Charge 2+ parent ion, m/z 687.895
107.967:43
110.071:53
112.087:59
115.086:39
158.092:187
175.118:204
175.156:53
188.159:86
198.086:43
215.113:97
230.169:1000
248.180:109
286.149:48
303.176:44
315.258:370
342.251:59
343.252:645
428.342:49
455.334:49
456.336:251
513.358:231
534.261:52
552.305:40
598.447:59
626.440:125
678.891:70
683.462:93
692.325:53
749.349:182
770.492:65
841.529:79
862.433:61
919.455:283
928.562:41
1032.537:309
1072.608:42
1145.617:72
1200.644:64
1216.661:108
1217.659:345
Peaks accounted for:
112.09  imm. R-NH3
158.09  y1-NH3
175.12  y1
215.11  y2-NH3
230.17  cleaved tag
286.15  y3-NH3
303.18  y3
315.26  a1
343.25  b1
428.34  a2
456.34  b2
513.36  b3
534.26  y6
598.45  a4
626.44  b4
678.89  prec-H2O++
683.46  b5
692.33  y8
749.35  y9
770.49  b6
841.53  b7
862.43  y10
919.46  y11
928.56  b8
1032.54  y12
1072.61  b10
Potential peptides: {"(tmt)-LLGLGSASGSAGR": "99%"}
Modified residues: a TMT 6/10/11-plex tag on the N-terminus | Elemental formula: C55[13C]4H104N17[15N]O19 | Intensity explained: 80% | Bonds covered: 10 of 12 | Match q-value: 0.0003 | Measured neutral mass: 1373.775 Da | Order not fixed by the main ion series: G9-S10, A11-G12

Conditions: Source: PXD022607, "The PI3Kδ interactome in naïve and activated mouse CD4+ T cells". Sample species: Mus musculus. The sample: material: CD4+ T cell blasts; extract: streptavidin affinity purification; mixed: p110δ-AviTag vs control pull-down, unstimulated vs TCR-stimulated. Digest: trypsin. The instrument was Q Exactive Plus, and the fragmentation method was HCD.